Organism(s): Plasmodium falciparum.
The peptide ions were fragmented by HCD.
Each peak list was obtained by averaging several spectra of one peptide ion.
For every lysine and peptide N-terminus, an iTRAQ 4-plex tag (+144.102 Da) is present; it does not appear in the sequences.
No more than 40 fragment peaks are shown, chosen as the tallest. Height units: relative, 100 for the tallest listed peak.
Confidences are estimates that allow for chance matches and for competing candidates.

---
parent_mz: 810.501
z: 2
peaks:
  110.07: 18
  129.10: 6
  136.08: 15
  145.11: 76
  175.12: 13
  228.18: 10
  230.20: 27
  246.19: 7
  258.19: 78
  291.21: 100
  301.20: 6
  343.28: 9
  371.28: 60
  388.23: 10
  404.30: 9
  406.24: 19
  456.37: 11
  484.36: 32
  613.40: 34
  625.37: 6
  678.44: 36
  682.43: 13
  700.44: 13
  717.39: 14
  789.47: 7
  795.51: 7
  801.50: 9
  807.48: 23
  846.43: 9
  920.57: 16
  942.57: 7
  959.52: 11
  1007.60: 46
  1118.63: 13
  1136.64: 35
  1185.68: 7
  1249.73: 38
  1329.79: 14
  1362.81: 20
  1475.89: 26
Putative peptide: LILESLEKDK - 0.99
Molecular formula: C65[13C]9H130N15[15N]3O21
Source protein: Cytoadherence-linked asexual protein 3.1 (CLAG3.1, O77310)
Order not fixed by the main ion series: none
Interpreted peaks: 145.11 (whole tag) | 230.20 (a1) | 258.19 (b1) | 291.21 (y1) | 343.28 (a2) | 371.28 (b2) | 388.23 (y2-18) | 406.24 (y2) | 456.37 (a3) | 484.36 (b3) | 613.40 (b4) | 625.37 (y8^2+) | 678.44 (y3) | 682.43 (b5-18) | 700.44 (b5) | 789.47 (y4-18) | 795.51 (b6-18) | 801.50 (p-18^2+) | 807.48 (y4) | 920.57 (y5) | 942.57 (b7) | 1007.60 (y6) | 1118.63 (y7-18) | 1136.64 (y7) | 1249.73 (y8) | 1329.79 (b9) | 1362.81 (y9)